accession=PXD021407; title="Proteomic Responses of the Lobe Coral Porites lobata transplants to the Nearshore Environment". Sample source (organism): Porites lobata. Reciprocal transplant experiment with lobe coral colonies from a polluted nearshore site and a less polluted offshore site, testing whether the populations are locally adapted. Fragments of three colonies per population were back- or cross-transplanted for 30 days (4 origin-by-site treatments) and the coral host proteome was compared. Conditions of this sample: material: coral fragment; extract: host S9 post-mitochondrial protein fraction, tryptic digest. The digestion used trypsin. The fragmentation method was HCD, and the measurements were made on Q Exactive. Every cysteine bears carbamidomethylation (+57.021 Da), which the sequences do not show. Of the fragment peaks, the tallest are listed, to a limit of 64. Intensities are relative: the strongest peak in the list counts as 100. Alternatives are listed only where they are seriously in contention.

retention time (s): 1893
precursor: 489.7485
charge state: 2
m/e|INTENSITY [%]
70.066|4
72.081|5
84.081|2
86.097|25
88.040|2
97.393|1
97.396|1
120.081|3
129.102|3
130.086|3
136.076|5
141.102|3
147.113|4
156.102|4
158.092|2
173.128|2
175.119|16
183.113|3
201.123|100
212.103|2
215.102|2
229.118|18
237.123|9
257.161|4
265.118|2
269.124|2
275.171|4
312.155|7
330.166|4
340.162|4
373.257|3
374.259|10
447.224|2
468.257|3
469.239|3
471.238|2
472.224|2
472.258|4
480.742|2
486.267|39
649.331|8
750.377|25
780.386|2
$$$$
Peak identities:
- 70.066: imm. P
- 84.081: imm. K-NH3
- 86.097: imm. L/I
- 88.040: a(1)+
- 129.102: y(1)-H2O+
- 130.086: y(1)-NH3+
- 136.076: imm. Y
- 147.113: y(1)+
- 201.123: a(2)+
- 212.103: internal PN
- 229.118: b(2)+
- 237.123: internal TY-CO
- 257.161: y(3)-H2O+
- 265.118: internal TY
- 269.124: internal PNG
- 275.171: y(3)+
- 312.155: b(3)-H2O+
- 330.166: b(3)+
- 340.162: internal PNGA
- 469.239: y(5)-NH3+
- 480.742: p-H2O++
- 486.267: y(5)+
- 649.331: y(6)+
- 750.377: y(7)+
Peptide matches:
1. DITYPNGAK (confidence 99%)
Modifications: none
Mass error: +0.6 ppm
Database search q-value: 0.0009
Source protein: Uncharacterized protein (PLOB_00033633, A0ABN8P0M1)
Residues: 734-742